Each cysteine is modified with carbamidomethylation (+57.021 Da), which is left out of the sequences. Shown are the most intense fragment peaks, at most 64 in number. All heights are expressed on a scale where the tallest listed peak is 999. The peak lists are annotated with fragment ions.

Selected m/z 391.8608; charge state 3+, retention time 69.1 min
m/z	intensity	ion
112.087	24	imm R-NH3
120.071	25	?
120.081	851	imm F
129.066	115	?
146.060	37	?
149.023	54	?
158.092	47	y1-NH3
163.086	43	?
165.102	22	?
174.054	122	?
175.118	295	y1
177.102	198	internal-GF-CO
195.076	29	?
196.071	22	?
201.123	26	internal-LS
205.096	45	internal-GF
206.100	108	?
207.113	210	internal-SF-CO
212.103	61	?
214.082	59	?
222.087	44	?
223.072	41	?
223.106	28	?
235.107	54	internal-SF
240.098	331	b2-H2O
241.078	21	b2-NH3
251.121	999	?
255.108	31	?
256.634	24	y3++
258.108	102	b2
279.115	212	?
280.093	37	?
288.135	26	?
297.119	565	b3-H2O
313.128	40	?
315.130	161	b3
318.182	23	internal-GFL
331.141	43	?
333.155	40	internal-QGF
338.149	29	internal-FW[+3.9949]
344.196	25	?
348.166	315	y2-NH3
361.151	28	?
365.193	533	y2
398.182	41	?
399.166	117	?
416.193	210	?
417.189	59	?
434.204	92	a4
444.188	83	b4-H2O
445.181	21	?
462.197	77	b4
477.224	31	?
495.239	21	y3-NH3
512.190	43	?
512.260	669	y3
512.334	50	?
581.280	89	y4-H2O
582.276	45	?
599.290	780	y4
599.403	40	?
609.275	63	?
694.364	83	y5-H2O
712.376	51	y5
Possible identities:
1) EQGFLSFW[+3.9949]R, probability 90%
Mods: oxidation to kynurenine on W8; Molecular formula: C55H76N14O15; Backbone bonds with an ion: 7 of 8; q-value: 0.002; Species: Mus musculus; Order not shown by the fragments: E1-Q2

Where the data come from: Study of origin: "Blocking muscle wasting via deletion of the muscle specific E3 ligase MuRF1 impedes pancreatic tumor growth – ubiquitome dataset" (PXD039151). Organism of origin: Mus musculus. Tibialis anterior muscles pooled per group (3-6 mice), proteins extracted and trypsin digested, diGly (K-ε-GG) peptides enriched with the PTMScan Ubiquitin Remnant Motif kit, LC-MS/MS on Orbitrap Fusion Lumos. Recorded for this sample: material: tibialis anterior muscle (pooled); extract: diGly (K-ε-GG) ubiquitin remnant peptide enrichment. The peptides result from digestion with trypsin. Tandem mass spectra were obtained on Orbitrap Fusion Lumos by means of HCD fragmentation.